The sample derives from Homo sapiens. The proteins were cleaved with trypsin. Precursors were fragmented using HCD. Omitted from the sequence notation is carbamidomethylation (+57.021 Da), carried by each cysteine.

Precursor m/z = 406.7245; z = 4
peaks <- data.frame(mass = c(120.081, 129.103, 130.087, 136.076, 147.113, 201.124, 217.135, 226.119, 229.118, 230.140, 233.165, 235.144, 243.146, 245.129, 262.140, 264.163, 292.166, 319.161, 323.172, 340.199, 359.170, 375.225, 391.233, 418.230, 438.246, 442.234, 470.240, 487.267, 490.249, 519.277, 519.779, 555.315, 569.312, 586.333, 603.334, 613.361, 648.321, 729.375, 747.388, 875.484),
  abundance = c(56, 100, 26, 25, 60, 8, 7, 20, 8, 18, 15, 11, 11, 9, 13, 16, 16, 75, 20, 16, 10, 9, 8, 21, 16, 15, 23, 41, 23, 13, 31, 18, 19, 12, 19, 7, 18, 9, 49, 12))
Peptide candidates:
1) KNPFVYKVETVGDK (99%)
Molecular formula: C75H118N18O22 | Monoisotopic mass: 1622.8668 Da | Intensity explained: 83% | Cleavages seen: 12 of 13 | Source protein: Guanylate cyclase soluble subunit beta-1 (GUCY1B1, Q02153) | Location: 465-478 | Taxon: Homo sapiens | Stretches of unproven order: K1-N2
Peaks accounted for:
129.103  y1-H2O
319.161  y3
147.113  y1
120.081  Imm-F
747.388  y7
487.267  b4
519.779  y9²⁺
130.087  y1-NH3
136.076  Imm-Y
470.240  b4-NH3
418.230  y4
226.119  b2-NH3
323.172  b3-NH3
569.312  y10²⁺
648.321  y6
438.246  y8²⁺
292.166  int. YK
340.199  b3
262.140  y2
519.277  y5
875.484  y8
586.333  b5
243.146  b2
359.170  int. NPF
729.375  y7-H2O
245.129  int. PF
229.118  int. VE
391.233  int. VYK
201.124  int. TV
217.135  int. PF-CO